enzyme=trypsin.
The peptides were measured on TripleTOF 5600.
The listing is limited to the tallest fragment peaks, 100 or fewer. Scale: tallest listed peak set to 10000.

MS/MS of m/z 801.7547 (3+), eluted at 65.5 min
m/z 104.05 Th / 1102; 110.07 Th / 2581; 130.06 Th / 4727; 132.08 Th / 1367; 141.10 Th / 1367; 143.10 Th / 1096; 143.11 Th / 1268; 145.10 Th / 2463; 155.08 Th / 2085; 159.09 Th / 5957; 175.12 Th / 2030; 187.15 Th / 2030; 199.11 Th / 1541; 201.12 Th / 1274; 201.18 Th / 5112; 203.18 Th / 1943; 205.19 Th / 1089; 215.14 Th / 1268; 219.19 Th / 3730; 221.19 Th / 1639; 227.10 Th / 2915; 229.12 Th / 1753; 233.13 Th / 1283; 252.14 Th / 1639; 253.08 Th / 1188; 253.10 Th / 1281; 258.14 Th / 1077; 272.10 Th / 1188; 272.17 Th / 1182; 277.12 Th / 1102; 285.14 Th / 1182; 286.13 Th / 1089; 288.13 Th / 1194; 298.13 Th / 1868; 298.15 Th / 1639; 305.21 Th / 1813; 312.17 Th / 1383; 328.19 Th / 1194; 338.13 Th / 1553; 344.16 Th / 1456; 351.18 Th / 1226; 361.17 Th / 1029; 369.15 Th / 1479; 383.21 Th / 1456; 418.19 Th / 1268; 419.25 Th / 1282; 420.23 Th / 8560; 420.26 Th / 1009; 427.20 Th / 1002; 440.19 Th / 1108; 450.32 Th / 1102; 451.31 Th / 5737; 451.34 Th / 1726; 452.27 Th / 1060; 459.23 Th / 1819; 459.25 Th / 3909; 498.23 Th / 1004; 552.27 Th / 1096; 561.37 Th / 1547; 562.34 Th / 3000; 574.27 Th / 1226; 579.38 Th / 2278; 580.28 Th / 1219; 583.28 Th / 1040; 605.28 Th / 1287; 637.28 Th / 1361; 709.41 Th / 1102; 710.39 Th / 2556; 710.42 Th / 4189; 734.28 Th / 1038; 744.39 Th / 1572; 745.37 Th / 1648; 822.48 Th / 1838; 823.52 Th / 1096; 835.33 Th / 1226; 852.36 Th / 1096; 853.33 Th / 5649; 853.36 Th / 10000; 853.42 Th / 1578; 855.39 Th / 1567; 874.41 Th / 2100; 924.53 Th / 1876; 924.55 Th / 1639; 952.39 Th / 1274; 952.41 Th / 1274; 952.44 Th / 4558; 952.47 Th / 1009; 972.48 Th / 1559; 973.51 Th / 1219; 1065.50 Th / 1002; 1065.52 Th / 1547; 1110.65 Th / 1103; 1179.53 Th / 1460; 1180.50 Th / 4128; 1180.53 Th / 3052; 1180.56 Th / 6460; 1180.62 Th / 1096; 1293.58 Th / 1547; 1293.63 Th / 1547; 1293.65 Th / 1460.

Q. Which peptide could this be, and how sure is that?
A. [+304.2054]-DC[+57.0215]GTDVLDLWTLMQK[+304.2054]
ID confidence: 0.99

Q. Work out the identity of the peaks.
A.
m/z 104.05: imm. M
m/z 159.09: imm. W
m/z 305.21: cleaved tag
m/z 328.19: internal DVL
m/z 420.23: b1
m/z 451.31: y1
m/z 552.27: a2
m/z 561.37: y2-H2O
m/z 562.34: y2-NH3
m/z 579.38: y2
m/z 580.28: b2
m/z 637.28: b3
m/z 710.42: y3
m/z 823.52: y4
m/z 853.36: b5
m/z 924.55: y5
m/z 952.44: b6
m/z 1065.52: b7
m/z 1110.65: y6
m/z 1180.53: b8
m/z 1293.63: b9